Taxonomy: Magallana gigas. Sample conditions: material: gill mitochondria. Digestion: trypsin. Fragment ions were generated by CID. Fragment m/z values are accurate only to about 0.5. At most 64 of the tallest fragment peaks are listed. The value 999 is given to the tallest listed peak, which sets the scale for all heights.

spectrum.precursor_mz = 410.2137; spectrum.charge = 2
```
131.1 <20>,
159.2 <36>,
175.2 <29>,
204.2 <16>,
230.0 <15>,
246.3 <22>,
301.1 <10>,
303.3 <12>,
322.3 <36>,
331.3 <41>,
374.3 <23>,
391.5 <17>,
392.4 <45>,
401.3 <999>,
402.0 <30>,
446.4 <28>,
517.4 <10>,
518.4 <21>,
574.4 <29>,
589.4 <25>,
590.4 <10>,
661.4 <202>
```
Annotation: y2 at 204.2; y3 at 303.3; b5 at 517.4; a4 at 374.3; prec-H2O²⁺ at 401.3
Peptide call: KDGTDVGK
Posterior probability: 95%
Runners-up: none
PTMs: none
Monoisotopic mass: 818.4134 Da
Error: -0.7 ppm
From protein: Alpha/beta hydrolase fold-3 domain-containing protein (A0A8W8K6I7)
Residues whose order the peaks leave open: K1-D5, G7-K8